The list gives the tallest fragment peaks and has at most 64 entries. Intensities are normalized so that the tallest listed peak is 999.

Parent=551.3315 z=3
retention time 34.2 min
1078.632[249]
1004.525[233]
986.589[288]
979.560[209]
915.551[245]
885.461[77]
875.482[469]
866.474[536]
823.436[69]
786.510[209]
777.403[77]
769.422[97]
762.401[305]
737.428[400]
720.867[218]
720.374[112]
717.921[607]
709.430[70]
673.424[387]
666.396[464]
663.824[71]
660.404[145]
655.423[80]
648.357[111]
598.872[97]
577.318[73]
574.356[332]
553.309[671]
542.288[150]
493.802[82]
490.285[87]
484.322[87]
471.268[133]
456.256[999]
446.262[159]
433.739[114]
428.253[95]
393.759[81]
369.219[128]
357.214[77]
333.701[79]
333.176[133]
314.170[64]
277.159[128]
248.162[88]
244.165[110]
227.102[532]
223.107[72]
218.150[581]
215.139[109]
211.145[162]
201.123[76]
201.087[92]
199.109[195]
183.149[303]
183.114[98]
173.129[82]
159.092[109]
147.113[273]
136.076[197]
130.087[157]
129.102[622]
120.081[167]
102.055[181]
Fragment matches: 147.113 y1 +K, 218.150 y2 +A, 333.176 y3 +D, 446.262 y4 +I, 574.356 y5 +K, 673.424 y6 +V, 786.510 y7 +L, 393.759 y7^2+, 915.551 y8 +E, 986.589 y9 +A, 493.802 y9^2+, 598.872 y11^2+ +PL, 456.256 b4, 553.309 b5 +P, 277.159 b5^2+, 666.396 b6 +L, 333.701 b6^2+, 737.428 b7 +A, 369.219 b7^2+, 866.474 b8 +E, 433.739 b8^2+, 979.560 b9 +L, 490.285 b9^2+, 1078.632 b10 +V, 660.404 b12^2+ +KI, 717.921 b13^2+ +D, 129.102 y1-H2O, 130.087 y1-NH3, 201.123 y2-NH3, 428.253 y4-H2O, 183.149 int. PL-CO, 201.087 int. AE, 211.145 int. PL, 314.170 int. LAE, 357.214 int. KID, 102.055 immonium E
Peptide: RLADPLAELVKIDAK (confidence 99%)
Precursor mass error: +3.5 ppm
Bonds covered: 11 of 14
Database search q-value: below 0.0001
Protein match: Tex-like protein (Celly_1727, F0RBC9)
Organism: Cellulophaga lytica
Stretches of unproven order: R1-D4

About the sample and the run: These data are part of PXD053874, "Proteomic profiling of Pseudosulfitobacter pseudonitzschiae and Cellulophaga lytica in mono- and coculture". Organisms in this study: Cellulophaga lytica and Pseudosulfitobacter pseudonitzschiae. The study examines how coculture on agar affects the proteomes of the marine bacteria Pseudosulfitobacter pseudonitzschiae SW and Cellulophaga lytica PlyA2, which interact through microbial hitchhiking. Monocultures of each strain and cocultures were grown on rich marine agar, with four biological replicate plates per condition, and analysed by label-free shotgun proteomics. Sample details: material: cells from agar colonies; medium: RMAR agar (1.2% agar). Cleavage enzyme: trypsin. For these measurements the instrument was Orbitrap Exploris 480 and fragmentation was done by HCD.